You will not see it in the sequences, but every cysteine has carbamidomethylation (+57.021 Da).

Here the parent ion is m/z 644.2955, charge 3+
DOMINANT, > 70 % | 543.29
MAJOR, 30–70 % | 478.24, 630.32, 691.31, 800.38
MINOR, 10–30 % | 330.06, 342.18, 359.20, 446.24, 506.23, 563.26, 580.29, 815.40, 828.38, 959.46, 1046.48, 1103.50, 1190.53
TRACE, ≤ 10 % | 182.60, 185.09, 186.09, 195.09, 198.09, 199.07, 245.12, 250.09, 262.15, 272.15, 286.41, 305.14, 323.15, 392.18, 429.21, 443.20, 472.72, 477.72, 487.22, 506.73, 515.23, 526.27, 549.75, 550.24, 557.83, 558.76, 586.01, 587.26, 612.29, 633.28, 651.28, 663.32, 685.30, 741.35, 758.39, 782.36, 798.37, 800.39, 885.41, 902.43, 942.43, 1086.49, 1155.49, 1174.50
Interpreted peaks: 543.29 y(5), 630.32 y(6), 800.38 a(8), 478.24 a(5), 691.31 b(7), 1103.50 y(12), 359.20 y(3), 815.40 y(8), 446.24 y(4), 506.23 b(5), 342.18 y(3)-NH3, 1046.48 y(11), 828.38 b(8), 959.46 y(10), 563.26 b(6), 272.15 y(5)++, 885.41 b(9), 443.20 b(9)++, 902.43 y(9), 1155.49 b(13)-H2O, 526.27 y(5)-NH3, 185.09 int. SP, 195.09 int. GH, 651.28 b(14)++, 587.26 b(13)++, 741.35 y(7)-NH3, 323.15 int. HGQ, 798.37 y(8)-NH3, 663.32 a(7), 758.39 y(7), 262.15 y(2), 1086.49 y(12)-NH3, 429.21 y(4)-NH3, 550.24 b(12)-NH3++, 515.23 b(11)++, 549.75 b(12)-H2O++, 942.43 y(10)-NH3, 477.72 b(10)-H2O++, 186.09 int. GQ, 199.07 b(2)
Candidate peptides:
1. [-17.0265]-QSLGHGQHGSGSGQSPSPSR (99%)
Formula: C77H119N29O30
Precursor mass error: -1.6 ppm
Intensity explained: 86%
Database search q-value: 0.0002
Source protein: Hornerin (HRNR, Q86YZ3)
Protein's organism: Homo sapiens

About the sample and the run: The origin of the sample is Homo sapiens. Sample conditions: strain: SupT1; material: virion RNA interactome capture eluate (oligo(dT) capture of purified viral particles). Digest: trypsin. Acquired on Q Exactive. Multiply charged fragments may be listed at their singly charged m/z, since the data were charge-deconvoluted.